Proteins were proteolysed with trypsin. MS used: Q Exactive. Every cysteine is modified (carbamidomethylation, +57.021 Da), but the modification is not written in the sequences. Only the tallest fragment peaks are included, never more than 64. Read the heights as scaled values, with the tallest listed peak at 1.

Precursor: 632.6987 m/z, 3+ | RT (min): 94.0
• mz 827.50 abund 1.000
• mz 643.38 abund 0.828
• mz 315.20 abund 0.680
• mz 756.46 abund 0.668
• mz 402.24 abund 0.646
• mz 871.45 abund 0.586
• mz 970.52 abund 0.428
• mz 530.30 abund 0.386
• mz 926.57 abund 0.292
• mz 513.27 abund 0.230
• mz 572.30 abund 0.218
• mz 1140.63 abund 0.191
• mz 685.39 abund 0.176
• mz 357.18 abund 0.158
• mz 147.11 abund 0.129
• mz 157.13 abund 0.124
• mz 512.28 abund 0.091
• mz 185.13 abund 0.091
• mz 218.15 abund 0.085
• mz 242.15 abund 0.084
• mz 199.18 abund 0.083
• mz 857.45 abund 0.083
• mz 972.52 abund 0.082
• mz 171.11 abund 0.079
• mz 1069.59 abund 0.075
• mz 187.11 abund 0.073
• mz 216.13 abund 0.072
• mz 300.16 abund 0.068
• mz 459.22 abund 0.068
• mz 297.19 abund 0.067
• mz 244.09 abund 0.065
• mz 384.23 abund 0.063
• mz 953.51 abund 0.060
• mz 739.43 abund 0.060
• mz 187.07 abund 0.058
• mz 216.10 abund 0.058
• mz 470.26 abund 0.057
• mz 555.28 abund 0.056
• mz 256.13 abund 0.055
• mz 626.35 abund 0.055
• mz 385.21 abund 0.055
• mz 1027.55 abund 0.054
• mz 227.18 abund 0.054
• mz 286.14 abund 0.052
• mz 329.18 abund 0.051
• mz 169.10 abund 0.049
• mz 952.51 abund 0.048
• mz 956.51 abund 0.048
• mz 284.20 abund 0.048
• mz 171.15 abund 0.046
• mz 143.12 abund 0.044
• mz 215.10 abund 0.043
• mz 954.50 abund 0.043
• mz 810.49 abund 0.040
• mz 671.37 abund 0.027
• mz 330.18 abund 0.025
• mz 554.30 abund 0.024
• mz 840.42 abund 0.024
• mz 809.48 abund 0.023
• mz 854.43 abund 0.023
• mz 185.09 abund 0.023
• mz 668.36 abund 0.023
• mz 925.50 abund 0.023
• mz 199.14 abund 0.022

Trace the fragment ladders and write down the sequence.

The precursor at m/z 632.6987, charge 3+, has a neutral mass of 1895.074 Da.

Beginning at water plus a proton (19.018), read the y ions from the C-terminus:
y1 147.11: +128.09 = K
y2 218.15: +71.04 = A
y3 315.20: +97.05 = P
y4 402.24: +87.04 = S
y5 530.30: +128.06 = Q
y6 643.38: +113.08 = L/I
y7 756.46: +113.08 = L/I
y8 827.50: +71.04 = A
y9 926.57: +99.07 = V
What is left from the last y ion to MH+: 969.51 = a stretch of undetermined residues

Reading the b ions from the N-terminus, with a proton (1.007) as the start:
b2 216.13: +215.12 = maybe K + S; order not shown
b3 330.18: +114.05 = N
b4 459.22: +129.04 = E
b5 572.30: +113.08 = L/I
b6 685.39: +113.09 = L/I
b? 871.45: +186.06 = maybe W, or A + D, or E + G; order not shown
b? 970.52: +99.07 = V
b? 1069.59: +99.07 = V
b? 1140.63: +71.04 = A

Sequence with mass gaps: <gap 215.12>NELL<gap 186.06>VVALLQSPAK. Mass does not tell L from I, so L stands for either.

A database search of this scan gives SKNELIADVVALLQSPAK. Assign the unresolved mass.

- SK: calculated 215.127, observed 215.12
- AD: calculated 186.064, observed 186.06
The peptide's calculated mass is 1895.073 Da.

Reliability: firm, 99%
Identified fragments: 827.50 (y8); 643.38 (y6); 315.20 (y3); 756.46 (y7); 402.24 (y4); 871.45 (b8); 970.52 (b9); 530.30 (y5); 926.57 (y9); 513.27 (y5-NH3); 572.30 (b5); 1140.63 (b11); 685.39 (b6); 357.18 (int(NEL)); 147.11 (y1); 157.13 (int(IA-CO)); 512.28 (y5-H2O); 185.13 (int(IA)); 218.15 (y2); 242.15 (int(LQ)); 199.18 (int(LI-CO)); 171.11 (int(VA)); 1069.59 (b10); 187.11 (int(DV-CO)); 216.13 (b2); 300.16 (int(IAD)); 459.22 (b4); 297.19 (y3-H2O); 244.09 (int(NE)); 384.23 (y4-H2O); 739.43 (y7-NH3); 187.07 (int(AD)); 216.10 (int(QS)); 470.26 (int(NELI)); 555.28 (b5-NH3); 256.13 (int(SPA)); 626.35 (y6-NH3); 385.21 (y4-NH3); 227.18 (int(LI)); 286.14 (int(ADV)); 329.18 (int(LQS)); 169.10 (int(PA)); 952.51 (b9-H2O); 284.20 (int(VAL)); 171.15 (int(VV-CO)); 143.12 (int(VA-CO)); 215.10 (int(DV)); 330.18 (b3); 554.30 (b5-H2O); 809.48 (y8-H2O); 854.43 (b8-NH3); 185.09 (int(SP)); 668.36 (b6-NH3); 199.14 (int(VV))